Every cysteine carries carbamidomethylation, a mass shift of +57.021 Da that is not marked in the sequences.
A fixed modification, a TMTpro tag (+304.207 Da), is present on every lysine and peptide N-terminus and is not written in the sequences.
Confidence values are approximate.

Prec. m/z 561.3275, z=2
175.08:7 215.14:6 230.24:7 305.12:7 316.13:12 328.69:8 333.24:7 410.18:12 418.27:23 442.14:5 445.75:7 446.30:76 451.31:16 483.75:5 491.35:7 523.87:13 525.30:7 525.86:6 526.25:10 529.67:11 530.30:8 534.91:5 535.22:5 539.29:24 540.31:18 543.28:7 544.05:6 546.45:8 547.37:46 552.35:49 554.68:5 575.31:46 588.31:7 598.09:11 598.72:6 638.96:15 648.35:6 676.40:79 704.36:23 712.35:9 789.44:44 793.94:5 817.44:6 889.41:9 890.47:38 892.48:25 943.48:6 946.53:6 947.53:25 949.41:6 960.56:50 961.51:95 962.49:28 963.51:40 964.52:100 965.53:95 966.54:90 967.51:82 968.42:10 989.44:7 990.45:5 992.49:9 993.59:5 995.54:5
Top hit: LEEITGR (moderate); or LEELTGR (very weak)
Measured neutral mass: 1120.640 Da
Assignments under the best match:
175.08 → y1
215.14 → y2-17
316.13 → y3-17
333.24 → y3
418.27 → b1
446.30 → y4
530.30 → b2-17
547.37 → b2
552.35 → precursor-18^2
575.31 → y5
648.35 → a3
676.40 → b3
704.36 → y6
789.44 → b4
890.47 → b5
947.53 → b6

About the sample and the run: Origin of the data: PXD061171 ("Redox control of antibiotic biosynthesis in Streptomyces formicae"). Derived from Streptomyces formicae. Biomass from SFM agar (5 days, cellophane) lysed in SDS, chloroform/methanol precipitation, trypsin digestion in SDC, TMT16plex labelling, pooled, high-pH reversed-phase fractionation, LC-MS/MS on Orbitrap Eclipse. Conditions of this sample: material: whole-cell biomass; medium: SFM agar; time: 5 days growth. Digestion enzyme: trypsin. Spectra from Orbitrap Eclipse, fragmentation method CID. MS2 resolution: low (0.5 m/z tolerance).